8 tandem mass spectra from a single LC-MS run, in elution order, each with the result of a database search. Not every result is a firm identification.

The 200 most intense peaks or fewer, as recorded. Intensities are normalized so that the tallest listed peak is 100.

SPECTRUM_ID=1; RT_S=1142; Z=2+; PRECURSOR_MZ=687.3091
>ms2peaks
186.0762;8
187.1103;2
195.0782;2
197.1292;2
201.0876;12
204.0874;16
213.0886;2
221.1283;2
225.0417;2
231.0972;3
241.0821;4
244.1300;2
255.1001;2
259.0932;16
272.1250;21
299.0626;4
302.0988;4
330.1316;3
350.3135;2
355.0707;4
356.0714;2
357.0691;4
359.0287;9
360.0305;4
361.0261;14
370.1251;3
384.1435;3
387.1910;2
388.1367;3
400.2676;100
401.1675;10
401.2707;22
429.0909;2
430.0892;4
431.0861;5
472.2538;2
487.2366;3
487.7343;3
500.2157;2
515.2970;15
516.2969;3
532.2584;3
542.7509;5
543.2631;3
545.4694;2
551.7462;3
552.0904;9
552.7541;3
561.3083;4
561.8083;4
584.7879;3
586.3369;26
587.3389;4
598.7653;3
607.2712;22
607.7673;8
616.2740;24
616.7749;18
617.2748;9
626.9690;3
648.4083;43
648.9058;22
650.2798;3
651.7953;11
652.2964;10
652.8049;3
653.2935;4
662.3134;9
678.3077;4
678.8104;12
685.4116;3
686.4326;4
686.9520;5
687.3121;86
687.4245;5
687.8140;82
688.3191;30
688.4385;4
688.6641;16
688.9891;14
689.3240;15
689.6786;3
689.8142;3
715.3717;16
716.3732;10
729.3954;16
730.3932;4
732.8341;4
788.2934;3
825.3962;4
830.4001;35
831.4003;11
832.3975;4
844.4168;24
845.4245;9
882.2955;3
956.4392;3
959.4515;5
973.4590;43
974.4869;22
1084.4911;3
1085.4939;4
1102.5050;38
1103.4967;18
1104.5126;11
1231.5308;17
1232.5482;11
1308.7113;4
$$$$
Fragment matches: y3 = 400.2676, y4 = 515.2970, y5 = 586.3369, y6 = 715.3717, y7 = 830.4001, y8 = 973.4590, y8²⁺ = 487.2366, y9 = 1102.5050, y9²⁺ = 551.7462, y10 = 1231.5308, y10²⁺ = 616.2740, y11²⁺ = 651.7953, b3 = 272.1250, b4 = 401.1675, b7 = 788.2934, y8-NH3 = 956.4392, y9-H2O = 1084.4911, y9-NH3 = 1085.4939, y9-H2O²⁺ = 542.7509, y10-H2O²⁺ = 607.2712, a3 = 244.1300, parent-H2O²⁺ = 678.3077, parent-NH3²⁺ = 678.8104, parent²⁺ = 687.3121, internal AE = 201.0876, internal DP = 213.0886, internal EE-CO = 231.0972, internal EE-H2O = 241.0821, internal EE = 259.0932, internal AEE = 330.1316, internal EE(me)D-H2O = 370.1251, internal EE(me)D = 388.1367, y3 iso1 = 401.2707, y8²⁺ iso1 = 487.7343, y4 iso1 = 516.2969, y5 iso1 = 587.3389, y10-H2O²⁺ iso1 = 607.7673, y10²⁺ iso1 = 616.7749, y10²⁺ iso2 = 617.2748, y11²⁺ iso1 = 652.2964, parent²⁺ iso1 = 687.8140, parent²⁺ iso2 = 688.3191, y6 iso1 = 716.3732, y7 iso1 = 831.4003, y7 iso2 = 832.3975
Best hit: AAEEE(me)DEADPKR (prob. 45%); alternatively AAEEEDE(me)ADPKR (prob. 35%); alternatively AAEEED(me)EADPKR (prob. 10%)
Same sequence; the site is what is uncertain.
Source protein: Parathymosin (PTMS, P20962) | Species: Homo sapiens

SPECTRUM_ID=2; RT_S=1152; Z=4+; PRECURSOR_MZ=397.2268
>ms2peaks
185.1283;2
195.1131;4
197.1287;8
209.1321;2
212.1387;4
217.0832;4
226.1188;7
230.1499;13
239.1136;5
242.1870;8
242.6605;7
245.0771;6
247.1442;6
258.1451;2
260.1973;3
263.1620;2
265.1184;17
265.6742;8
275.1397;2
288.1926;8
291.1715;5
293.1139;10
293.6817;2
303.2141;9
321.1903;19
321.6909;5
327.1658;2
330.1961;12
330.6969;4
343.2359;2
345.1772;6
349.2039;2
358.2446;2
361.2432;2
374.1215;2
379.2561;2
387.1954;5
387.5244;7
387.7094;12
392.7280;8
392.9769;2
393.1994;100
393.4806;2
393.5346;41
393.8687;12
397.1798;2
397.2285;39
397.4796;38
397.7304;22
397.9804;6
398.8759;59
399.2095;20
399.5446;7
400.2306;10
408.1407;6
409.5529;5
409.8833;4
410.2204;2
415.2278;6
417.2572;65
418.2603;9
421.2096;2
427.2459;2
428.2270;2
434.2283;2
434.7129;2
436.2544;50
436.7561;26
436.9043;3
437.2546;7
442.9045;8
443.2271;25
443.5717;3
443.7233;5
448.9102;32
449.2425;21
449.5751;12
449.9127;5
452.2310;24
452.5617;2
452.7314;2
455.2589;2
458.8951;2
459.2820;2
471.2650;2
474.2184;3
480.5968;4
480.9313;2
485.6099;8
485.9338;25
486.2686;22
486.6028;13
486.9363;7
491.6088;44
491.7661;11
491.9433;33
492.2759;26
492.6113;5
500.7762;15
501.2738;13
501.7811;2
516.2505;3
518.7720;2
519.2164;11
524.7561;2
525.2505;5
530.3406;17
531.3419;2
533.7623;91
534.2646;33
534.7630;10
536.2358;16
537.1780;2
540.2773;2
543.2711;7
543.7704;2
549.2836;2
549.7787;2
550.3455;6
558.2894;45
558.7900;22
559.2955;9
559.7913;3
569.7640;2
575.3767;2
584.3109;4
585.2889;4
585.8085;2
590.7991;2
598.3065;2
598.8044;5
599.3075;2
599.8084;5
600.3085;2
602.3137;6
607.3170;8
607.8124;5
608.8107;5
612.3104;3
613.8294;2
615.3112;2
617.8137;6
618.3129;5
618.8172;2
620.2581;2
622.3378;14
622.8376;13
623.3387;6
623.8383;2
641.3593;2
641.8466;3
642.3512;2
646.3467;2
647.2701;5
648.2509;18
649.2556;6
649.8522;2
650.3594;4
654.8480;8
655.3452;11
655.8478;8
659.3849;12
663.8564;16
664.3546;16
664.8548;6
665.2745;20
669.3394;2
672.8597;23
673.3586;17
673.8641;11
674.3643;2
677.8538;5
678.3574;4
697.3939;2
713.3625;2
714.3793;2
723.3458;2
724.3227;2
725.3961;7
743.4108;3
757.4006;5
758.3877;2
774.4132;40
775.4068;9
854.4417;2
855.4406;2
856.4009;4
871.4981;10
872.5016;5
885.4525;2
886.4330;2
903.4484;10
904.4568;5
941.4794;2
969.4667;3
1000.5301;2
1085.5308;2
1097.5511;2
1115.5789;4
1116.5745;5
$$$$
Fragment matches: -
Best hit: unidentified

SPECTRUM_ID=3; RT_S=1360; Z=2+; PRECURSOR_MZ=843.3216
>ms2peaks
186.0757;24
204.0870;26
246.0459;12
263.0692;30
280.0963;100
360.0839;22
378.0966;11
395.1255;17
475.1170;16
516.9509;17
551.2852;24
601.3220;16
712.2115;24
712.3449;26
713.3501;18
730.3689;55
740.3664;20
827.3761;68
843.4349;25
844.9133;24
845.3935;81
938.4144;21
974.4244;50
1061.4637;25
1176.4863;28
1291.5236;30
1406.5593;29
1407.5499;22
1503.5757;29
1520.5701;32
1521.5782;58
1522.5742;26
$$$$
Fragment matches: y2 = 280.0963, y3 = 395.1255, y6 = 712.2115, b5 = 601.3220, b6 = 730.3689, b7 = 845.3935, b8 = 974.4244, b9 = 1061.4637, b10 = 1176.4863, b11 = 1291.5236, b12 = 1406.5593, b13 = 1520.5701, y2-NH3 = 263.0692, y3-NH3 = 378.0966, b6-H2O = 712.3449, b7-H2O = 827.3761, b13-NH3 = 1503.5757, b6-H2O iso1 = 713.3501, b13 iso1 = 1521.5782, b13 iso2 = 1522.5742
Best hit: ESLKE(me)EDESDDDNM(ox) (prob. 40%); alternatively E(me)SLKEEDESDDDNM(ox) (prob. 40%)
Same sequence; the site is what is uncertain.

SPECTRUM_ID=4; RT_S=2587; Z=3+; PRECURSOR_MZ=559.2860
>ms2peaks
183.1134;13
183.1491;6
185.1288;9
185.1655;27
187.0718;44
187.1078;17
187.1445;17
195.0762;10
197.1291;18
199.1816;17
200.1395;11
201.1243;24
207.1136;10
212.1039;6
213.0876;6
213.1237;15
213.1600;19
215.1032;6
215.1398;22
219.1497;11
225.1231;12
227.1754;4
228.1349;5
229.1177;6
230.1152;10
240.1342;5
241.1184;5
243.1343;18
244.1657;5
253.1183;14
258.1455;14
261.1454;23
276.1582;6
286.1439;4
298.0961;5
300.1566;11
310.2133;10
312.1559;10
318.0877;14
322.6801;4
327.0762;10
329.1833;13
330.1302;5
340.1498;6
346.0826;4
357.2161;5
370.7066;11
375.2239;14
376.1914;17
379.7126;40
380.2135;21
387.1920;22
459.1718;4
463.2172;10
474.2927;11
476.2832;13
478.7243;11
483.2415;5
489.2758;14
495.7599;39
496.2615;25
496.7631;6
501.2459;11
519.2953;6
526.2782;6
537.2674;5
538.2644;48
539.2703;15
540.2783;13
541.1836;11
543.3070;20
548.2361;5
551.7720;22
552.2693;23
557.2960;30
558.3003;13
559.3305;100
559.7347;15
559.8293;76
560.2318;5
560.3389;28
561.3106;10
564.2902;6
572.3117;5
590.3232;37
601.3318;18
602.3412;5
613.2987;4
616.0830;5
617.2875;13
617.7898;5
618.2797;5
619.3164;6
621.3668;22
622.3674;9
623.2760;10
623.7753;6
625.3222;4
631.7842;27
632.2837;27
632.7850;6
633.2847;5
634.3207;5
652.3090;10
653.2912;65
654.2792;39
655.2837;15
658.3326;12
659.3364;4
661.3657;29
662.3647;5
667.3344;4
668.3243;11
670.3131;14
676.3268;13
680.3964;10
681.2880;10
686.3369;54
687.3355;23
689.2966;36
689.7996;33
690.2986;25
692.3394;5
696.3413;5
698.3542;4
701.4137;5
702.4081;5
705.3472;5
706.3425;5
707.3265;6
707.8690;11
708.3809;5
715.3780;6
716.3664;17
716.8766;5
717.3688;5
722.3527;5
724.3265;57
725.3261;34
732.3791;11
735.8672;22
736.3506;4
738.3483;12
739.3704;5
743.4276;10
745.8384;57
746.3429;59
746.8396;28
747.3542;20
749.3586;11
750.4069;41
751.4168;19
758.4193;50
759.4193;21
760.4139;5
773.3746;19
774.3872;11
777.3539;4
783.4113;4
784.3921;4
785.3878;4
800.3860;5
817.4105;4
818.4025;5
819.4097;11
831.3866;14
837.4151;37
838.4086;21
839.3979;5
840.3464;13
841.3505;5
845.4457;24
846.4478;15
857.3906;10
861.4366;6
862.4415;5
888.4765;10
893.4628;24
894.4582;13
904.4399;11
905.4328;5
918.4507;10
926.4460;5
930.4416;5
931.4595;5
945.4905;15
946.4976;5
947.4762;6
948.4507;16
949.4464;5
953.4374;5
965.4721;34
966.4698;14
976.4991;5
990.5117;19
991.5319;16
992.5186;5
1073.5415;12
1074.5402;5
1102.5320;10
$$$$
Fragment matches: y2 = 276.1582, y3 = 375.2239, y4 = 474.2927, y5 = 621.3668, y6 = 750.4069, y7 = 893.4628, y8 = 990.5117, y8²⁺ = 495.7599, b3 = 357.2161, b5 = 557.2960, b6 = 686.3369, b8 = 926.4460, y2-H2O = 258.1455, y6-H2O = 732.3791, y9-NH3 = 1102.5320, y9-NH3²⁺ = 551.7720, b6-H2O = 668.3243, b12-NH3²⁺ = 692.3394, y8²⁺ iso1 = 496.2615, y8²⁺ iso2 = 496.7631, y9-NH3²⁺ iso1 = 552.2693, b5 iso1 = 558.3003, y5 iso1 = 622.3674, b6 iso1 = 687.3355, y6 iso1 = 751.4168, y7 iso1 = 894.4582
Best hit: KVEEAEPE(me)EFVVEK (prob. 90%)
Formula: C75H118N16O27 | Backbone bonds with an ion: 9 of 13 | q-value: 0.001 | Source protein: Chromobox protein homolog 3 (CBX3, Q13185) | Species: Homo sapiens

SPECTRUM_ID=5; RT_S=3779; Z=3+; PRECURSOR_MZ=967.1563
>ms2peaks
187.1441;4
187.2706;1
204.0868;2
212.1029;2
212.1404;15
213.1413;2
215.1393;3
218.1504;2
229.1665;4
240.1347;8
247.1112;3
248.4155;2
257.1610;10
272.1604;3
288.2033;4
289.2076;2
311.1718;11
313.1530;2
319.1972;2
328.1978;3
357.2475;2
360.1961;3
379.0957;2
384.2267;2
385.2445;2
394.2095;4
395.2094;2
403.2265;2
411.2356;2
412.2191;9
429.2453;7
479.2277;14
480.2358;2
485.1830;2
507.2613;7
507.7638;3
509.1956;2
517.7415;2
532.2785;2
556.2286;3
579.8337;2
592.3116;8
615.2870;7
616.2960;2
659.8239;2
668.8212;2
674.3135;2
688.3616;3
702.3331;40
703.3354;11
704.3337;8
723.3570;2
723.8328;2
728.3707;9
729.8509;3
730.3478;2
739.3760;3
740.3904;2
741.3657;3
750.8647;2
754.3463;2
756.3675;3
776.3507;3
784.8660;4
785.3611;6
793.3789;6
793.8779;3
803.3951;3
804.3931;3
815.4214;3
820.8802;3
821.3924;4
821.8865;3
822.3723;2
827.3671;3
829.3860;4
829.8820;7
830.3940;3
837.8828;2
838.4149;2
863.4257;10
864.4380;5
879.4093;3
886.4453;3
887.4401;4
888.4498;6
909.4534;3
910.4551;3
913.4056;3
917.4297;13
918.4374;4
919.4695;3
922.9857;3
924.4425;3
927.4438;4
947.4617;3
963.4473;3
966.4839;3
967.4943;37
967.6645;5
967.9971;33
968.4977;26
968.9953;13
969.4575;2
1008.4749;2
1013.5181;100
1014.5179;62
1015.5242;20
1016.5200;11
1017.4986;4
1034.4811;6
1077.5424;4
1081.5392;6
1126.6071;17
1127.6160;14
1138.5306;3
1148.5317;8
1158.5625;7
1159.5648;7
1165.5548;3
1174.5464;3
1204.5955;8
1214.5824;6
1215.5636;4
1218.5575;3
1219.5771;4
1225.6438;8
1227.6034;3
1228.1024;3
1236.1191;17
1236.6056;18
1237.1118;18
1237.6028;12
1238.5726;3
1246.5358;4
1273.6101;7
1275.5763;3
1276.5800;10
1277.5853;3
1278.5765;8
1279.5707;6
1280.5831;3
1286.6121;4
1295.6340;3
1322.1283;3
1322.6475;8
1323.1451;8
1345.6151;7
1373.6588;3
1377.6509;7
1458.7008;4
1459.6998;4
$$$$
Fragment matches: y2 = 218.1504, y6 = 702.3331, y7 = 815.4214, y9 = 1013.5181, y9²⁺ = 507.2613, y10 = 1126.6071, y11 = 1225.6438, y22²⁺ = 1236.1191, y23²⁺ = 1286.6121, y24²⁺ = 1322.1283, b2 = 257.1610, b3 = 328.1978, b4 = 429.2453, b7 = 740.3904, b15²⁺ = 837.8828, b16²⁺ = 887.4401, y22-NH3²⁺ = 1227.6034, b2-NH3 = 240.1347, b3-NH3 = 311.1718, b4-H2O = 411.2356, b4-NH3 = 412.2191, b7-NH3 = 723.3570, b8-NH3 = 909.4534, b15-NH3²⁺ = 829.3860, a2 = 229.1665, internal TI-CO = 187.1441, internal TI = 215.1393, internal VM(ox) = 247.1112, internal VAT = 272.1604, internal M(ox)VL = 360.1961, internal PEEEA = 556.2286, y9²⁺ iso1 = 507.7638, y6 iso1 = 703.3354, y6 iso2 = 704.3337, b15-NH3²⁺ iso1 = 829.8820, b8-NH3 iso1 = 910.4551, y9 iso1 = 1014.5179, y9 iso2 = 1015.5242, y9 iso3 = 1016.5200, y10 iso1 = 1127.6160, y22-NH3²⁺ iso1 = 1228.1024
Best hit: R(cit)VATPVDWKDGDSVM(ox)VLPTIPEEEAK (prob. 40%)

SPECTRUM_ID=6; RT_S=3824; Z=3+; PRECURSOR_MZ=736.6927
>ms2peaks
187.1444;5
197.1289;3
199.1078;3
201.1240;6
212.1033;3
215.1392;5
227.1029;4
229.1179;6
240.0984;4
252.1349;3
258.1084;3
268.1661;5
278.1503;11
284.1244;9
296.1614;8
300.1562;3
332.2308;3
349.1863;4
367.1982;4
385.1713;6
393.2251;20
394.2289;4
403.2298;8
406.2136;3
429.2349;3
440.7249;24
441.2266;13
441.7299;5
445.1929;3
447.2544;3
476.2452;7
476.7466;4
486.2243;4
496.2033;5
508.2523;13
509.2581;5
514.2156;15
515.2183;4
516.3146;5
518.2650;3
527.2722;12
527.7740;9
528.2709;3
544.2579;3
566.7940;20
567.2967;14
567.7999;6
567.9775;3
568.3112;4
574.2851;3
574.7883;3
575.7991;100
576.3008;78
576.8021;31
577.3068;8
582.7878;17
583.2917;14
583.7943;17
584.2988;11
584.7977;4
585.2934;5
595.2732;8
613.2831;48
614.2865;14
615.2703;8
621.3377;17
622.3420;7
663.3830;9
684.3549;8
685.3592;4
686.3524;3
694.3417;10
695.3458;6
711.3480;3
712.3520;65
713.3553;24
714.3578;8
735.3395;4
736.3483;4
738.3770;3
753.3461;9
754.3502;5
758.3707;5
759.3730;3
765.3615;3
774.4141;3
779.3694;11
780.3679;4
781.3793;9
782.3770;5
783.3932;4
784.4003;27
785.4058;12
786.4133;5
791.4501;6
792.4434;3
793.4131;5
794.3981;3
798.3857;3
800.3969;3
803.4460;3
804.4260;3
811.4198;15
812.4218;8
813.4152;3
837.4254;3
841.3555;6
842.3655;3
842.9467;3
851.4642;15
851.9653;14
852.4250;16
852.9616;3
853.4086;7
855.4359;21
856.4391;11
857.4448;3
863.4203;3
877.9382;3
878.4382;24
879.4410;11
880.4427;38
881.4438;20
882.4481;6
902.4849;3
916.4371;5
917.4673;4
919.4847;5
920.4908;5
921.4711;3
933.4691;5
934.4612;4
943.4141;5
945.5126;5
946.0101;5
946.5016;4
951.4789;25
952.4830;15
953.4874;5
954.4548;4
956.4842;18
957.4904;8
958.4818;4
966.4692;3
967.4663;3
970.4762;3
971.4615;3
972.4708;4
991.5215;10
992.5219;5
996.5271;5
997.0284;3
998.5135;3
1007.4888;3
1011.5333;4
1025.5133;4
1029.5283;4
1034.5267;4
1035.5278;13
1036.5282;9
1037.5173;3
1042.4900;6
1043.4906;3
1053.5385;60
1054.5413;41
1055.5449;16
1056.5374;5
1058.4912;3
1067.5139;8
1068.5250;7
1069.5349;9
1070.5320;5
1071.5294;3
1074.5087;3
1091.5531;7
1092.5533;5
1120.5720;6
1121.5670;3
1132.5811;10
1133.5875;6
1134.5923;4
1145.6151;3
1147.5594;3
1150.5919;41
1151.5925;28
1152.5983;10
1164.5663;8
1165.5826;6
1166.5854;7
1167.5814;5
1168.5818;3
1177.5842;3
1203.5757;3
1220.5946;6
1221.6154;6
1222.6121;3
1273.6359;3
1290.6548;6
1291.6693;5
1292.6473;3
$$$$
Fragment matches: -
Best hit: no reliable match

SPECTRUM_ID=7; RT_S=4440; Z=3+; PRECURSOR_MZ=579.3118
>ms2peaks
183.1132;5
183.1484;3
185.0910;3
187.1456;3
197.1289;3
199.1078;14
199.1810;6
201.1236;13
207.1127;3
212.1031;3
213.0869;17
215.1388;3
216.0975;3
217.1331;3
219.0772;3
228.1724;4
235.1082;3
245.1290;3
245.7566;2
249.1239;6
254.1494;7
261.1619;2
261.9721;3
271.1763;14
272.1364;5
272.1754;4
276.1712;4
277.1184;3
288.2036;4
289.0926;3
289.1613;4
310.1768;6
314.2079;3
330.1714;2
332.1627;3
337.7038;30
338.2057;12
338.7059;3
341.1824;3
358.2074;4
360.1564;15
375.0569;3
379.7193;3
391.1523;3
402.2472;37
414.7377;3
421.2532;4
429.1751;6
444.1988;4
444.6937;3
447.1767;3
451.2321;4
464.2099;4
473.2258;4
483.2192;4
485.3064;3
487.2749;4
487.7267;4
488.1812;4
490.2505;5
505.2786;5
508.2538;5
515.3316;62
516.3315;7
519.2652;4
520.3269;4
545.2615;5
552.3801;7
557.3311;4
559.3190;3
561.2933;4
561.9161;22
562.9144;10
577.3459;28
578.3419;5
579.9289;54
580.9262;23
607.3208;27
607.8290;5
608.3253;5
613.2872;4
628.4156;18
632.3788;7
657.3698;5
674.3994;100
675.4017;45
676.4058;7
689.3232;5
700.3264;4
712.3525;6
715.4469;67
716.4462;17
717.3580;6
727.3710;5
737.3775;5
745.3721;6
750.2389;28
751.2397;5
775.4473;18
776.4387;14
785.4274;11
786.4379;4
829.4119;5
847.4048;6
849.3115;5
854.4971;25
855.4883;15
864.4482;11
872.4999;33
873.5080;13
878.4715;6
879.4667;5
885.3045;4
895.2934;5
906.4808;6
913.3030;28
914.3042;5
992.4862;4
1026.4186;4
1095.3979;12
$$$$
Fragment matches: y3 = 421.2532, y4 = 520.3269, y5 = 577.3459, y6 = 674.3994, y6²⁺ = 337.7038, y7 = 775.4473, y8 = 872.4999, b2 = 271.1763, b3 = 358.2074, b4 = 505.2786, b6 = 717.3580, y6-NH3 = 657.3698, y8-H2O = 854.4971, y11-H2O²⁺ = 607.3208, b2-NH3 = 254.1494, b3-NH3 = 341.1824, b6-NH3 = 700.3264, b7-NH3 = 847.4048, internal SFP = 332.1627, internal FPD = 360.1564, y6²⁺ iso1 = 338.2057, y6²⁺ iso2 = 338.7059, y6 iso1 = 675.4017, y6 iso2 = 676.4058, y8 iso1 = 873.5080
Best hit: IR(cit)SFPDFPTPGVVFR (prob. 90%)
Formula: C83H122N20O21 | Backbone bonds with an ion: 10 of 14 | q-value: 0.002 | Source protein: Adenine phosphoribosyltransferase (APRT, P07741) | Species: Homo sapiens

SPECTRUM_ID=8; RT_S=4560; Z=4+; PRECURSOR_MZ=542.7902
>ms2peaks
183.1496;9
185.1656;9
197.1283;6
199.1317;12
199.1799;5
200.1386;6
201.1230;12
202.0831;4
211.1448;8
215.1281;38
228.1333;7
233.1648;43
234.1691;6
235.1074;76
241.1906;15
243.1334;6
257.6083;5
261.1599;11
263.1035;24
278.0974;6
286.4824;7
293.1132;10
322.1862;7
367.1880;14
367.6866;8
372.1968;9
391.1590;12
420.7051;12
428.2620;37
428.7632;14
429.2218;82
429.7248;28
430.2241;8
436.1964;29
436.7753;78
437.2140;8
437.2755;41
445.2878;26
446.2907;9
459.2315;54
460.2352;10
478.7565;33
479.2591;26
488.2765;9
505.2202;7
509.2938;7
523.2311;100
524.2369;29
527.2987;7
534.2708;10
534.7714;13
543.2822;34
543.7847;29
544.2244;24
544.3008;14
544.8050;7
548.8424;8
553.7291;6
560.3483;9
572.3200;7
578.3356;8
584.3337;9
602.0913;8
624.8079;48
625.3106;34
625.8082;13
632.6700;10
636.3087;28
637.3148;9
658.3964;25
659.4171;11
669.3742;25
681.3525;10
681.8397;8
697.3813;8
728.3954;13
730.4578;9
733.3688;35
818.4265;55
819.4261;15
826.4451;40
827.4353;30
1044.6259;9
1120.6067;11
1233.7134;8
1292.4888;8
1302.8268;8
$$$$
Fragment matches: y4 = 436.1964, y5 = 523.2311, y6 = 636.3087, y7 = 733.3688, y7²⁺ = 367.1880, b2 = 263.1035, b3 = 391.1590, b10 = 1120.6067, b11 = 1233.7134, y5-CH4SO = 459.2315, y5-H2O = 505.2202, y6-CH4SO = 572.3200, y7-CH4SO = 669.3742, a2 = 235.1074, internal SGG = 202.0831, y7²⁺ iso1 = 367.6866, y5-CH4SO iso1 = 460.2352, y5 iso1 = 524.2369, y6 iso1 = 637.3148
Best hit: DFQPVLHLVALNSPLSGGM(ox)R at M+1 (prob. 90%)
Formula: C96H155N27O28S | Backbone bonds with an ion: 8 of 19 | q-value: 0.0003 | Source protein: Collagen alpha-1(XVIII) chain (COL18A1, P39060) | Species: Homo sapiens

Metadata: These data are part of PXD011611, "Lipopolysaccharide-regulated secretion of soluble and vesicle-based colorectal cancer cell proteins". Sample from Homo sapiens. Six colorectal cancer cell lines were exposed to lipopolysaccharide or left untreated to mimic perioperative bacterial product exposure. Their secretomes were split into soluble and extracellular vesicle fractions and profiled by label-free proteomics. Experimental condition: health: colorectal cancer. Enzymatic digestion was performed using trypsin. Spectra were recorded on Q Exactive using HCD fragmentation.